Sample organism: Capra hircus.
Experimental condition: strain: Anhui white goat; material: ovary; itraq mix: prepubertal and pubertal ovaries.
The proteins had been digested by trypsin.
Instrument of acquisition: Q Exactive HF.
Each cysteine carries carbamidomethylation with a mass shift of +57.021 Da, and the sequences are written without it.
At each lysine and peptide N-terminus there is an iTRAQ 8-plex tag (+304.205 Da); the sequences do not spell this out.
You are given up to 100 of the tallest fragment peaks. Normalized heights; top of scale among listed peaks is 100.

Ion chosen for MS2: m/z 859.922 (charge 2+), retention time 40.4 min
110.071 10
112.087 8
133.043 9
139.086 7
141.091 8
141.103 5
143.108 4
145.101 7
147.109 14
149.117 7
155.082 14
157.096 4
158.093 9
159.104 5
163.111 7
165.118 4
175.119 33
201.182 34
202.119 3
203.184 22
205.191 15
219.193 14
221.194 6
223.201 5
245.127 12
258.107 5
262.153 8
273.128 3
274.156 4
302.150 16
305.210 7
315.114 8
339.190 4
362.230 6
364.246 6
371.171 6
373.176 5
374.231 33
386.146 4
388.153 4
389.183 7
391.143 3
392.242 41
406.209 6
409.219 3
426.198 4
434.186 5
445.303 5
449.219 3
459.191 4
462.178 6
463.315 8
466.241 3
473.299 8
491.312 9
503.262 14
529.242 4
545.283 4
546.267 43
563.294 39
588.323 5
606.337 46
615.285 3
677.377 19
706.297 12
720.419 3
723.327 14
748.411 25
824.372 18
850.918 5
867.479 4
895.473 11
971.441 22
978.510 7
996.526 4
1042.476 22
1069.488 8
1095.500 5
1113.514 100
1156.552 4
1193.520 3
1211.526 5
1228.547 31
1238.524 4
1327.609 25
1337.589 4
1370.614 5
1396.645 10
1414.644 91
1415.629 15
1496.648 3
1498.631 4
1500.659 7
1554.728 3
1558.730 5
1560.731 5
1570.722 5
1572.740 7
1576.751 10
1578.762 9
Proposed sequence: SVDAAFTCPGFSR (very strong, 99%)
Molecular formula: C68[13C]7H115N20[15N]O23S; Intensity explained: 58%; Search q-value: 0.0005; Neutral mass: 1717.829 Da; Specificity: one end was not made by the enzyme; Order not shown by the fragments: none
Fragment annotation:
112.087: R-17 immonium
133.043: C(cam) immonium
155.082: int(PG)
158.093: y1-17
175.119: y1
245.127: y2-17
258.107: int(DAA)
262.153: y2
302.150: int(PGF)
305.210: whole tag
315.114: int(CPG)
364.246: a1
389.183: int(PGFS)
392.242: b1
409.219: y3
449.219: y4-17
462.178: int(CPGF)
463.315: a2
466.241: y4
473.299: b2-18
491.312: b2
545.283: y5-18
546.267: y5-17
563.294: y5
588.323: b3-18
606.337: b3
677.377: b4
706.297: y6-17
720.419: a5
723.327: y6
748.411: b5
824.372: y7
850.918: prec-18^2+
895.473: b6
971.441: y8
978.510: b7-18
996.526: b7
1042.476: y9
1095.500: y10-18
1113.514: y10
1156.552: b8
1211.526: y11-17
1228.547: y11
1327.609: y12